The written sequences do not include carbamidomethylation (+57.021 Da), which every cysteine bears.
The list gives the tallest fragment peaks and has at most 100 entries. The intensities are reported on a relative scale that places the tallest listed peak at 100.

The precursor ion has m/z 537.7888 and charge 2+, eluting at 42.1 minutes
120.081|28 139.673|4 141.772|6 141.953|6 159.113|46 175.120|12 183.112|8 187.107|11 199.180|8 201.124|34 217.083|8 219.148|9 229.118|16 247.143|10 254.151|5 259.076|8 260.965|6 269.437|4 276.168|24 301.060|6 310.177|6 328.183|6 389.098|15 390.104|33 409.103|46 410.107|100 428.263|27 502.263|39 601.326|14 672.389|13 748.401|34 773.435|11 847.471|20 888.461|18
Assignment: SVDTMIPVGR, probability 90%
Molecular formula: C45H79N13O15S; Mass error: +8.5 ppm; Share of listed intensity explained: 23%; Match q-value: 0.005; Source protein: ATP synthase subunit alpha (atpA, S7WL00); Protein's organism: Acinetobacter junii; Measured neutral mass: 1073.563 Da; Order taken from the database: S1-V2, M5-I6, P7-G9
Labelled peaks:
mz,ion
159.113,a2
175.120,y1
187.107,b2
254.151,internal PVG
328.183,y6-NH3++
428.263,y4
672.389,y6
773.435,y7
888.461,y8

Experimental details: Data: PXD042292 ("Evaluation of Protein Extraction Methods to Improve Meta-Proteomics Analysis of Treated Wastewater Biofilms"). Protease: trypsin. The mass spectrometer used for acquisition was Q Exactive HF.